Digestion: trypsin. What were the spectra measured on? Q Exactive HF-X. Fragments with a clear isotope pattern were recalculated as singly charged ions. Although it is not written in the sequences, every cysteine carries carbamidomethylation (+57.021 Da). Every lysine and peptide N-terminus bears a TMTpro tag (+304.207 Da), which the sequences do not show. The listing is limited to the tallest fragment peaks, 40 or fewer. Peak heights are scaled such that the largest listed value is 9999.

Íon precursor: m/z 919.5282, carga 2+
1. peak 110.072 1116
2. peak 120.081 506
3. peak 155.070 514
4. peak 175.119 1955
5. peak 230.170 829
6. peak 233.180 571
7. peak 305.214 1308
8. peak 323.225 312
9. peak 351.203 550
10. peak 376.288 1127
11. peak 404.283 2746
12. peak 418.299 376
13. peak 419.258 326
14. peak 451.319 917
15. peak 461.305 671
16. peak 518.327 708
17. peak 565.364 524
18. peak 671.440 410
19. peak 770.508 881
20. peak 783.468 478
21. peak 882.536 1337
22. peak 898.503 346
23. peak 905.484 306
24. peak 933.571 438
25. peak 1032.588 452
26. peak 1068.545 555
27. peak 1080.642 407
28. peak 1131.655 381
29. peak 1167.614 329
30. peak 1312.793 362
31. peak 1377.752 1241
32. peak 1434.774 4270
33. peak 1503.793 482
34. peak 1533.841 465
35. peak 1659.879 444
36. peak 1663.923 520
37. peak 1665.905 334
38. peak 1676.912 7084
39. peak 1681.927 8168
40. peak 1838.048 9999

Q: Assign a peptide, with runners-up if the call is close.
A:
1. VGPLVYFLQQVDR (high)

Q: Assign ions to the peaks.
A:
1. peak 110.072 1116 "unassigned"
2. peak 120.081 506 "imm. F"
3. peak 155.070 514 "unassigned"
4. peak 175.119 1955 "y(1)"
5. peak 230.170 829 "unassigned"
6. peak 233.180 571 "unassigned"
7. peak 305.214 1308 "whole tag"
8. peak 323.225 312 "unassigned"
9. peak 351.203 550 "unassigned"
10. peak 376.288 1127 "a(1)"
11. peak 404.283 2746 "b(1)"
12. peak 418.299 376 "unassigned"
13. peak 419.258 326 "unassigned"
14. peak 451.319 917 "unassigned"
15. peak 461.305 671 "b(2)"
16. peak 518.327 708 "unassigned"
17. peak 565.364 524 "unassigned"
18. peak 671.440 410 "b(4)"
19. peak 770.508 881 "b(5)"
20. peak 783.468 478 "unassigned"
21. peak 882.536 1337 "unassigned"
22. peak 898.503 346 "unassigned"
23. peak 905.484 306 "y(7)"
24. peak 933.571 438 "b(6)"
25. peak 1032.588 452 "unassigned"
26. peak 1068.545 555 "y(8)"
27. peak 1080.642 407 "b(7)"
28. peak 1131.655 381 "unassigned"
29. peak 1167.614 329 "y(9)"
30. peak 1312.793 362 "unassigned"
31. peak 1377.752 1241 "y(11)"
32. peak 1434.774 4270 "y(12)"
33. peak 1503.793 482 "unassigned"
34. peak 1533.841 465 "unassigned"
35. peak 1659.879 444 "unassigned"
36. peak 1663.923 520 "b(12)"
37. peak 1665.905 334 "unassigned"
38. peak 1676.912 7084 "unassigned"
39. peak 1681.927 8168 "unassigned"
40. peak 1838.048 9999 "prec"

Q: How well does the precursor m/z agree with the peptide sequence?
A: Using the theoretical m/z of 919.5284, one obtains an error of -0.2 ppm.

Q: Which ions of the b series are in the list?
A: b1, b2, b4, b5, b6, b7 and b12.

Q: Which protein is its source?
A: E3 ubiquitin-protein ligase MARCHF5 (LOC103065202, A0A9F2RBJ3), residues 145 to 157.

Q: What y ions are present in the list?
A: y1, y7, y8, y9, y11 and y12.